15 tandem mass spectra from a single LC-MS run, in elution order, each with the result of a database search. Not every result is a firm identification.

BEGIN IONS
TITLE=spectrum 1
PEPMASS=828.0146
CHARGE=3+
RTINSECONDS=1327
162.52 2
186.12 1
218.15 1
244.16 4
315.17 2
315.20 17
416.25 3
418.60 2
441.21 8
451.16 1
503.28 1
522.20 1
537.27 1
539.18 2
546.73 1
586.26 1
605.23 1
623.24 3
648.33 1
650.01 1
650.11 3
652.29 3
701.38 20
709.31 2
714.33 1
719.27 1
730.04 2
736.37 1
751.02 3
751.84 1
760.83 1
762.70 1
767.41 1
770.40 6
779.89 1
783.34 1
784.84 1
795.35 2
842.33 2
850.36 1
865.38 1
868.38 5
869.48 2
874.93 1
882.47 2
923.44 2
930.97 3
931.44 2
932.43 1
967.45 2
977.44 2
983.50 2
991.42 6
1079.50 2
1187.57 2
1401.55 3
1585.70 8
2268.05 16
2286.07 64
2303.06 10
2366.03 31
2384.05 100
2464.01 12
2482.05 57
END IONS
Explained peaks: b2 at 186.12, y2 at 218.15, b3 at 315.17, y3 at 315.20, y4 at 416.25, b5-H3PO4 at 441.21, y5 at 503.28, b5 at 539.18, y13-H3PO4++ at 648.33, b13-H3PO4++ at 652.29, y7 at 701.38, b14-H3PO4++ at 709.31, y8-H3PO4 at 770.40, parent-H3PO4+++ at 795.35, b16-H3PO4++ at 842.33, y8-H2O at 850.36, b8 at 865.38, y8 at 868.38, y9-H3PO4 at 869.48, y18-H3PO4++ at 923.44, y9 at 967.45, b10-H3PO4 at 991.42, b13 at 1401.55
First choice: KGEGS(+79.97)PTKGS(+79.97)PTNNVS(+79.97)PTSTPAK
Est. probability: 95%
Calculated monoisotopic mass: 2481.0227 Da
Order not fixed by the main ion series: K1-G2, G4-S5, P6-K8, G9-N13, P17-T18, A22-K23

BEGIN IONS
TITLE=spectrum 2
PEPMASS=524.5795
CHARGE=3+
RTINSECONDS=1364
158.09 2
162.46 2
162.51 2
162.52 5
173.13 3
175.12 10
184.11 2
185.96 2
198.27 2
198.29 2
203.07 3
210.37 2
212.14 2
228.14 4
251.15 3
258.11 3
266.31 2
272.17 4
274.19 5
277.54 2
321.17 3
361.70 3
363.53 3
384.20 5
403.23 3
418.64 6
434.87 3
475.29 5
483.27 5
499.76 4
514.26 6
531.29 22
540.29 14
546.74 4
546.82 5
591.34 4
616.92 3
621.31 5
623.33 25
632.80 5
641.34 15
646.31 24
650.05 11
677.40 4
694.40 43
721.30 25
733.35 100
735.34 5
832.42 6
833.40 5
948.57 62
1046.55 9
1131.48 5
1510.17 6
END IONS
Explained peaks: b3++ at 158.09, y1 at 175.12, internal-SD at 203.07, internal-QE at 258.11, y2 at 274.19, b7-H3PO4++ at 321.17, b4-H3PO4 at 384.20, y3 at 403.23, b5-H3PO4 at 483.27, y4-NH3 at 514.26, y4 at 531.29, b6-H3PO4 at 540.29, b7-H3PO4 at 641.34, y5 at 646.31, b7-H2O at 721.30, y6 at 733.35, y7 at 832.42
First choice: RTGS(+79.97)VGTVSDQEVR selected as M+1
Est. probability: 70%
Alternatives: RT(+79.97)GSVGTVSDQEVR selected as M+1 [30%]
Localization is not certain.

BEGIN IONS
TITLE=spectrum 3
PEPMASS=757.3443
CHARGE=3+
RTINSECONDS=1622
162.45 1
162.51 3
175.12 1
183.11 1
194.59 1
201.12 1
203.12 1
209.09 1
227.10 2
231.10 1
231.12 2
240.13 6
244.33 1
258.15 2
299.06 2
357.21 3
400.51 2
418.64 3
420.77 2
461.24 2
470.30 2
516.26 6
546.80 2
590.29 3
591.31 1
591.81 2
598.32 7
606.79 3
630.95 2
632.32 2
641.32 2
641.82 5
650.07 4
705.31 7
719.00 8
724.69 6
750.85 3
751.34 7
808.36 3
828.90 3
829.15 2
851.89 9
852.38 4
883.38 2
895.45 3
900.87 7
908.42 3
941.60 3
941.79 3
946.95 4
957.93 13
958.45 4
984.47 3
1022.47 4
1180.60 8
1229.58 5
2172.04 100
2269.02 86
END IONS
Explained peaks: y1 at 175.12, b2-H2O at 240.13, b2 at 258.15, b3 at 357.21, y4 at 461.24, b4 at 470.30, y9++ at 516.26, y5 at 590.29, y6 at 705.31, parent-H3PO4+++ at 724.69, y14-H2O++ at 750.85, parent-H2O+++ at 751.34, y15-H2O++ at 808.36, y16-H3PO4++ at 851.89, y16++ at 900.87, b8 at 908.42, y19-H3PO4++ at 1022.47, y11-H2O at 1229.58
First choice: KEVIS(+79.97)N(+0.98)GVDESPTKDEASQR
Est. probability: 90%
Calculated monoisotopic mass: 2269.0111 Da
Order not fixed by the main ion series: K1-E2, S5-V8, D9-S11, P12-K14, A17-Q19

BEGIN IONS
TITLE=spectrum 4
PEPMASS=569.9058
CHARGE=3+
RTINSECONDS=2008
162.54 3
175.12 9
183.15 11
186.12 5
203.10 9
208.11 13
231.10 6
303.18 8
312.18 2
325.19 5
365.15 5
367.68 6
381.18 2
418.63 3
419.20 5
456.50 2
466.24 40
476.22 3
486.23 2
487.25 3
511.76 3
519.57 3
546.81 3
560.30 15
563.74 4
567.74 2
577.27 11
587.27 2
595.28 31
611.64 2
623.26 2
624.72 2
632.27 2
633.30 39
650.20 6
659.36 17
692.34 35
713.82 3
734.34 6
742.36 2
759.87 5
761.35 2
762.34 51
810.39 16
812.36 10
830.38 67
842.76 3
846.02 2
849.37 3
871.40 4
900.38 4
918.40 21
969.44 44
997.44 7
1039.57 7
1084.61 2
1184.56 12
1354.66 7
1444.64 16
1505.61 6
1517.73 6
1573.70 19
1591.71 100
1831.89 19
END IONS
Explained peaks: y1 at 175.12, y2 at 303.18, y6-H3PO4++ at 381.18, b3 at 419.20, y3 at 466.24, internal-DRVD at 486.23, y4-H2O at 577.27, y4 at 595.28, b5 at 633.30, y5 at 692.34, a6 at 734.34, b6 at 762.34, b7 at 849.37, b8-H3PO4 at 918.40
First choice: FDRVDESS(+79.97)PEYQR
Est. probability: 99%
Calculated monoisotopic mass: 1706.6937 Da
Order not fixed by the main ion series: F1-R3, V4-D5

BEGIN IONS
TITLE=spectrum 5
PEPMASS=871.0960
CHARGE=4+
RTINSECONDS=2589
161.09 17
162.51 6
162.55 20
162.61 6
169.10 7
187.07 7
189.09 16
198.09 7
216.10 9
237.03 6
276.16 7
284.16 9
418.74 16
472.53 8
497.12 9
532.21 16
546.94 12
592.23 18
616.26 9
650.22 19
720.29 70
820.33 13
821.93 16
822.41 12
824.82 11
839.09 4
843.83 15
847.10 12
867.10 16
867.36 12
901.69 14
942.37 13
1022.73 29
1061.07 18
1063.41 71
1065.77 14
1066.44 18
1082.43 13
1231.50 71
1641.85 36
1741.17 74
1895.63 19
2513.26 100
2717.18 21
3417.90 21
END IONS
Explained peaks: a2 at 161.09, b2 at 189.09, b3-H2O at 284.16, y8++ at 532.21, y4 at 592.23, y10++ at 616.26, y5 at 720.29, y8 at 1063.41, y19++ at 1082.43, y10 at 1231.50
First choice: TSIDFSENHN(+0.98)GNS(+79.97)GHSGPSRSPAPMDQPC(+57.02)C(+57.02)R selected as M+1
Est. probability: 30%
Alternatives: TSIDFSENHNGN(+0.98)S(+79.97)GHSGPSRSPAPMDQPC(+57.02)C(+57.02)R selected as M+1 [10%]; TSIDFSENHNGNSGHSGPSRS(+79.97)PAPMDQPC(+57.02)C(+57.02)R selected as M+2 [5%]; TSIDFSEN(+0.98)HNGNS(+79.97)GHSGPSRSPAPMDQPC(+57.02)C(+57.02)R selected as M+1 [5%]

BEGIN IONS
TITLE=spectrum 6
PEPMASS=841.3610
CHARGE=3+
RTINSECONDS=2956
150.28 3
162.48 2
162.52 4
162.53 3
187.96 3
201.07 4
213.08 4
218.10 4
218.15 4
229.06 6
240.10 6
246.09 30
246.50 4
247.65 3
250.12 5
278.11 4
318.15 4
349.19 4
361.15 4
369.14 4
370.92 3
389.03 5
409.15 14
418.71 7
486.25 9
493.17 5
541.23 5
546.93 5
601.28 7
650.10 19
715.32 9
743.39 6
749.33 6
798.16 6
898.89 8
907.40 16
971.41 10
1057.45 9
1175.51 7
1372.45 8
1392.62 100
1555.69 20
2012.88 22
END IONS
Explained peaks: internal-PD at 213.08, a2 at 218.10, y2 at 218.15, b2-NH3 at 229.06, b2 at 246.09, internal-NY-CO at 250.12, internal-NY at 278.11, y3 at 349.19, b3 at 409.15, y4 at 486.25, b4-NH3 at 493.17, y5 at 601.28, y6 at 715.32, y16++ at 971.41, y18++ at 1057.45, y12 at 1392.62, y13 at 1555.69, y17 at 2012.88
First choice: MNYTAEQEYPDLSQHNN(+0.98)HMAK
Est. probability: 95%
Alternatives: MNYTAEQEYPDLSQHN(+0.98)NHMAK [5%]
Localization is not certain.
Calculated monoisotopic mass: 2521.0638 Da
Order not fixed by the main ion series: M1-N2, E6-E8, P10-H15, A20-K21

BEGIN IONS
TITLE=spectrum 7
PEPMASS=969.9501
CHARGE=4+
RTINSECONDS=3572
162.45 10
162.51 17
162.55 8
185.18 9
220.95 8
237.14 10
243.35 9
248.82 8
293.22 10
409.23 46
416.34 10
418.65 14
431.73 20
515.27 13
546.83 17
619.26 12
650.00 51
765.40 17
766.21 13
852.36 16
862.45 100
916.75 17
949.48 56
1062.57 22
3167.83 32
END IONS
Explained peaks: b2 at 237.14, y3 at 409.23, y7++ at 431.73, y6 at 765.40, y7 at 862.45, y8 at 949.48, y9 at 1062.57
First choice: VHC(+57.02)KS(+79.97)PPPPSANTGSSYHPSSTTIGDALSPNLEPHR selected as M+1
Est. probability: 25%
Alternatives: VHC(+57.02)KSPPPPSANTGSSYHPS(+79.97)STTIGDALSPNLEPHR selected as M+1 [5%]; VHC(+57.02)KSPPPPSANTGSSYHPSS(+79.97)TTIGDALSPNLEPHR selected as M+1 [5%]
Localization is not certain.

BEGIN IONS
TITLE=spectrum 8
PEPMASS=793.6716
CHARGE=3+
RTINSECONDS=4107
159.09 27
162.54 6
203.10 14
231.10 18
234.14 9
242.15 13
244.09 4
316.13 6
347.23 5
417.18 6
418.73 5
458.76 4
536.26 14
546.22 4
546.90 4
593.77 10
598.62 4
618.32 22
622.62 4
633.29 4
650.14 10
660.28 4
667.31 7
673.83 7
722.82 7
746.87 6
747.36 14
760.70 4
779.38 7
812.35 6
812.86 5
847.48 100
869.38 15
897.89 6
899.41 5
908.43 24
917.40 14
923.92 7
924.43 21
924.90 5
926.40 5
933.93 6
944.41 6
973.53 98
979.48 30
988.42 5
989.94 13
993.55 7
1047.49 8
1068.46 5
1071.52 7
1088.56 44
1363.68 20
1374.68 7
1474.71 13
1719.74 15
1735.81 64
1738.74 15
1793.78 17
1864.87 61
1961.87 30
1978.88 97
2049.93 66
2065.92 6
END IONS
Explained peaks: none made
First choice: no peptide assigned

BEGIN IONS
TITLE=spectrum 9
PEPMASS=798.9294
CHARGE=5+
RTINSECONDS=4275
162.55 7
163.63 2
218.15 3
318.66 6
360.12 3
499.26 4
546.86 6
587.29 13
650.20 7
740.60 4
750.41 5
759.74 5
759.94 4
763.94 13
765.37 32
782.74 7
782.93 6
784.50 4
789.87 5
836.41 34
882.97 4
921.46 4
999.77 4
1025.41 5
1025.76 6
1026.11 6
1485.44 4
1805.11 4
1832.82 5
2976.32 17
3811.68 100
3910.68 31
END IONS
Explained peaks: y2 at 218.15, b5++ at 318.66, b4 at 499.26, y11++ at 587.29, b6 at 765.37, b7 at 836.41, y9 at 921.46
First choice: DRVQHEAPLS(+79.97)S(+79.97)KEHDDGTN(+0.98)FDYDHDAFLGEGEAK
Est. probability: 20%
Alternatives: DRVQHEAPLS(+79.97)S(+79.97)KEHDDGTNFDYDHDAFLGEGEAK selected as M+1 [15%]; DRVQHEAPLS(+79.97)SKEHDDGT(+79.97)NFDYDHDAFLGEGEAK selected as M+1 [10%]; DRVQHEAPLSS(+79.97)KEHDDGT(+79.97)NFDYDHDAFLGEGEAK selected as M+1 [10%]

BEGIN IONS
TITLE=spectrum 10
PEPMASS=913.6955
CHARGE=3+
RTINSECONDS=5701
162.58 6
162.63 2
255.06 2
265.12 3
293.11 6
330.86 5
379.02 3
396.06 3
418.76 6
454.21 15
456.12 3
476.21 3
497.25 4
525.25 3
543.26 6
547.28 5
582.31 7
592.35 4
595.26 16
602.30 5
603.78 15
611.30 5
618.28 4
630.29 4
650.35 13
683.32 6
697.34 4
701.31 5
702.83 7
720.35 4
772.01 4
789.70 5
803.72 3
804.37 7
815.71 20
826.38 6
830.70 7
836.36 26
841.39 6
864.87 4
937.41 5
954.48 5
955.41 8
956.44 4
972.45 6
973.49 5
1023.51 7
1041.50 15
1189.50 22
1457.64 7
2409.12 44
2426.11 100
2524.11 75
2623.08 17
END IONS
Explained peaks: a2 at 265.12, b2 at 293.11, y3 at 454.21, b4-H2O at 525.25, b4 at 543.26, y4 at 582.31, a5 at 602.30, b5 at 630.29, b6-H2O at 683.32, y5 at 697.34, y6 at 826.38, b8-H2O at 841.39, y7-H2O at 937.41, b9-H2O at 954.48, b10-H3PO4 at 1041.50
First choice: EYLHSAGTIS(+79.97)PTS(+79.97)S(+79.97)LEEDKC(+57.02)FK
Est. probability: 30%
Alternatives: EYLHSAGTIS(+79.97)PT(+79.97)S(+79.97)SLEEDKC(+57.02)FK [20%]; EYLHSAGTIS(+79.97)PT(+79.97)SS(+79.97)LEEDKC(+57.02)FK [15%]; EYLHSAGT(+79.97)ISPTS(+79.97)S(+79.97)LEEDKC(+57.02)FK [5%]
Localization is not certain.

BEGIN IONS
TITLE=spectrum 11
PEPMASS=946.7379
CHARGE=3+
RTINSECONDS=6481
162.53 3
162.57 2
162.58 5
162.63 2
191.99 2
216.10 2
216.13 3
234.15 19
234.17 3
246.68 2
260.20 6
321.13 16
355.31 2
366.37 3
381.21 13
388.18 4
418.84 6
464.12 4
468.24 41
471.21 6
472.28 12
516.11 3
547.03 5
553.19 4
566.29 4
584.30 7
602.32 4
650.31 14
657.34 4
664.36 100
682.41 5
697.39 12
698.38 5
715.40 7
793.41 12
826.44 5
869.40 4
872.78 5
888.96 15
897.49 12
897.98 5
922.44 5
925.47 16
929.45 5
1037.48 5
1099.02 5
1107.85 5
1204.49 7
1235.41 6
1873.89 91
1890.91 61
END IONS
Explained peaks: y2-H2O at 216.13, y2 at 234.15, y3 at 381.21, y4 at 468.24, y6 at 664.36, y7 at 793.41, y8 at 922.44, y9 at 1037.48, y10 at 1204.49
First choice: SSQ(+0.98)ATLLGAAC(+57.02)SVEEQS(+79.97)DEEPVSFSK selected as M+1
Est. probability: 35%
Alternatives: SSQATLLGAAC(+57.02)SVEEQ(+0.98)S(+79.97)DEEPVSFSK selected as M+1 [35%]; SSQATLLGAAC(+57.02)SVEEQS(+79.97)DEEPVSFSK selected as M+2 [10%]
Deamidation and a 13C precursor both add about 1 Da.

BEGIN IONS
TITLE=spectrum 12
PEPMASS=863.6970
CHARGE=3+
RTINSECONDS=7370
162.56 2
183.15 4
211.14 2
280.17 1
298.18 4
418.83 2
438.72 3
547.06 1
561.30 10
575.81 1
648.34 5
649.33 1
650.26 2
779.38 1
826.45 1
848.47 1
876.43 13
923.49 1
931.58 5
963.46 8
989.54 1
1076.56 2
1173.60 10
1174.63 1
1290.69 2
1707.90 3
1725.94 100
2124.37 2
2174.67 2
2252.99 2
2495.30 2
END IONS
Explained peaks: internal-PLS-H2O at 280.17, internal-PLS at 298.18, y8++ at 438.72, y5 at 561.30, y6 at 648.34, y7 at 779.38, y8 at 876.43, y9 at 963.46, y10 at 1076.56, y11 at 1173.60
First choice: YAYY(+79.97)N(+0.98)GC(+57.02)SSPTAPLSPMSPPGYK
Est. probability: 55%
Alternatives: YAYYNGC(+57.02)SS(+79.97)PTAPLSPMSPPGYK selected as M+1 [15%]

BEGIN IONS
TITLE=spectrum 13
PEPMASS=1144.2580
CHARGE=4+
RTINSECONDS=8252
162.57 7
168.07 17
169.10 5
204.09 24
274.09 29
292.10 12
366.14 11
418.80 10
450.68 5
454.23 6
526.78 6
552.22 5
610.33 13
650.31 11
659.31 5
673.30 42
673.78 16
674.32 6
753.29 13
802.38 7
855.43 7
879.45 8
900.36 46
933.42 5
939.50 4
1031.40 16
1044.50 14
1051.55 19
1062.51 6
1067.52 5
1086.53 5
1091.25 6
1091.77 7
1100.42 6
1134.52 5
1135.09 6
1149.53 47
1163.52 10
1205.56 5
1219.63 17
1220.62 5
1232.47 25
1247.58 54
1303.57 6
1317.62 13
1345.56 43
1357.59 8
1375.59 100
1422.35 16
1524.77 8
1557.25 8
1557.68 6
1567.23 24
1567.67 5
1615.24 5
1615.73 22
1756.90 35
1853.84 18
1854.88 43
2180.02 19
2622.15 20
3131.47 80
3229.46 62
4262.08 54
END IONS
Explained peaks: internal-PA at 169.10, b7++ at 450.68, b4-H3PO4 at 454.23, b4 at 552.22, y12-H3PO4++ at 610.33, y12-H2O++ at 650.31, y12++ at 659.31, b11++ at 673.30, b6 at 753.29, b7-H3PO4 at 802.38, y8-H3PO4 at 855.43, b7 at 900.36, b8-H3PO4 at 933.42, b8 at 1031.40, y10-H3PO4 at 1051.55, b9-H2O at 1100.42, b10-H3PO4 at 1134.52, y10 at 1149.53, b21-H3PO4++ at 1205.56, y12-H3PO4 at 1219.63, b10 at 1232.47, b11-H3PO4 at 1247.58, y12 at 1317.62, b11 at 1345.56, y28-H2O++ at 1557.68, y29++ at 1615.24, y17-H3PO4 at 1756.90, y17 at 1854.88, b23-H3PO4 at 2622.15, y29-H3PO4 at 3131.47, y29 at 3229.46
First choice: RLS(+79.97)DSNFMSNLPN(+0.98)GYMSDLQRPDPPQQSPAPVLSPGS(+79.97)QER
Est. probability: 85%
Alternatives: RLS(+79.97)DSNFMSNLPNGYMSDLQ(+0.98)RPDPPQQSPAPVLSPGS(+79.97)QER [5%]
Calculated monoisotopic mass: 4573.0081 Da
Order not fixed by the main ion series: R1-D4, S5-N6, S9-N10, P12-D23, P24-S28, P29-A30, P31-R40

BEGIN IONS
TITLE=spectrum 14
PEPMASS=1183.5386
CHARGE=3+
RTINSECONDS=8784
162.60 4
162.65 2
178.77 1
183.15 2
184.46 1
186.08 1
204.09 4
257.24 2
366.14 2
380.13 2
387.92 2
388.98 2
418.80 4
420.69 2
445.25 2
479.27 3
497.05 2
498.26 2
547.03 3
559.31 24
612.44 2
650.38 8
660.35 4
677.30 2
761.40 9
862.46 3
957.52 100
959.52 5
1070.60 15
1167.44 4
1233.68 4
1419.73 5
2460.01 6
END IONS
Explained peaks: y9++ at 479.27, internal-PLATD at 498.26, y5 at 559.31, y6 at 660.35, y7 at 761.40, y9 at 957.52, y10 at 1070.60, y11 at 1233.68, y13 at 1419.73
First choice: FS(+79.97)PLATDIMSHTC(+57.02)GSLDESADYLPVTTPSVEK
Est. probability: 10%
Alternatives: FSPLATDIMSHTC(+57.02)GS(+79.97)LDESADYLPVTTPSVEK [10%]; FSPLATDIMSHTC(+57.02)GSLDES(+79.97)ADYLPVTTPSVEK [10%]; FSPLATDIMS(+79.97)HTC(+57.02)GSLDESADYLPVTTPSVEK [10%]
Localization is not certain.

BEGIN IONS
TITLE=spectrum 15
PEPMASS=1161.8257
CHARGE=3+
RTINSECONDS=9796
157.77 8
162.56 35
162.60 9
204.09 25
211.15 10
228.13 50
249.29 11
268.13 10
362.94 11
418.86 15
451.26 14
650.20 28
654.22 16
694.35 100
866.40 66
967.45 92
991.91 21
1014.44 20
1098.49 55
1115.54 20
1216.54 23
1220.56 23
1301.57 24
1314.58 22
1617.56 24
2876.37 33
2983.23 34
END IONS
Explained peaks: b2 at 228.13, y3 at 451.26, y6 at 694.35, y8 at 866.40, y9 at 967.45, b9-NH3 at 1014.44, y10 at 1098.49
First choice: LNVPETM(+15.99)TEVLDVS(+79.97)DEEGDDTMTGDGGEYLR
Est. probability: 30%
Alternatives: LNVPET(+79.97)M(+15.99)TEVLDVSDEEGDDTMTGDGGEYLR [15%]; LNVPETM(+15.99)T(+79.97)EVLDVSDEEGDDTMTGDGGEYLR [10%]
Localization is not certain.

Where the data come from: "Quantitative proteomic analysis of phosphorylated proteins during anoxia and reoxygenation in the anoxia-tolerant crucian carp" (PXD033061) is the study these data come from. Sampled organism(s): Carassius carassius. The study asks how protein phosphorylation in the brain and liver of the anoxia-tolerant crucian carp changes during anoxia and reoxygenation. Fish were kept 5 days in normoxia, 5 days in anoxia, or 5 days in anoxia followed by 1 day of reoxygenation, and phosphopeptides were quantified label-free. This deposit holds only brain runs. Conditions of this sample: material: brain; extract: phosphopeptides (TiO2 enrichment). Proteins were proteolysed with trypsin. Instrument used: Q Exactive.